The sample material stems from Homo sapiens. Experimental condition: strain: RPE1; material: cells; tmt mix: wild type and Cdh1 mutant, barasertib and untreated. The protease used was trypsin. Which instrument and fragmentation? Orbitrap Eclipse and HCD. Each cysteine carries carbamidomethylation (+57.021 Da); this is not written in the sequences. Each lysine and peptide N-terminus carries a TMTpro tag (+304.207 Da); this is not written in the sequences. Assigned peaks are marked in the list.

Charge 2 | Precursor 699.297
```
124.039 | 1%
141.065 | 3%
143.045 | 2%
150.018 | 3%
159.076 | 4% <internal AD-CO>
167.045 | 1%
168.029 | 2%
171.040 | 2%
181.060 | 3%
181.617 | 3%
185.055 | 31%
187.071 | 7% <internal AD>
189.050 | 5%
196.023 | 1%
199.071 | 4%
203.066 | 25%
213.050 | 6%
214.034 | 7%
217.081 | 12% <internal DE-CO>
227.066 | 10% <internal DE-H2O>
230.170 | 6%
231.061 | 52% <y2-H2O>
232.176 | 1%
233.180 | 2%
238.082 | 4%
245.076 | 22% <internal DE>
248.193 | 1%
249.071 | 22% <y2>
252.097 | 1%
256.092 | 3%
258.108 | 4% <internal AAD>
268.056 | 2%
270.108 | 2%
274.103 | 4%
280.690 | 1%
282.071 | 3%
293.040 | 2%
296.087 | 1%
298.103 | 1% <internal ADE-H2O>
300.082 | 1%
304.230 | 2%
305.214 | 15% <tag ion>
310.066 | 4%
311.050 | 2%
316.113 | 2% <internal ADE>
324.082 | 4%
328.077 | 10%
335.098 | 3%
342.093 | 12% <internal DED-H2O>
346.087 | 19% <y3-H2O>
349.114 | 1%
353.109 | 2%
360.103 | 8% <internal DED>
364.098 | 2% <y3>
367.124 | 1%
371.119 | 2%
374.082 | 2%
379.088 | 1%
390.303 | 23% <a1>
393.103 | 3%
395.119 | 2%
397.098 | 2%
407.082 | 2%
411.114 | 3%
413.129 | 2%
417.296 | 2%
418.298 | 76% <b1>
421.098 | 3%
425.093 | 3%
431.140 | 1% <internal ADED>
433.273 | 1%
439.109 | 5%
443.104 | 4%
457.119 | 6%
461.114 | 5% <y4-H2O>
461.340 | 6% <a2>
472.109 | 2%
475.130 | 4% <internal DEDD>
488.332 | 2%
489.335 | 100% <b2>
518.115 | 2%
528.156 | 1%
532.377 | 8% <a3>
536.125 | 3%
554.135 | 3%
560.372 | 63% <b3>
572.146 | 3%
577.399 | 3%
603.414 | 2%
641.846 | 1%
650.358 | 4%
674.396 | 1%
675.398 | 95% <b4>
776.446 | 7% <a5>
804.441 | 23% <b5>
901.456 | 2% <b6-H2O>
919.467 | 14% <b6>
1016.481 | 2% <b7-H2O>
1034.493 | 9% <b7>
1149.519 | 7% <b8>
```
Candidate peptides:
#1 LAADEDDDDD - 99%
Elemental formula: C49[13C]7H85N11[15N]2O28
Theoretical neutral mass: 1396.5803 Da
Intensity explained: 73%
Backbone bonds with an ion: 8 of 9
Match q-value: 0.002
Protein's organism: Homo sapiens
Peptide ends: one end was not made by the enzyme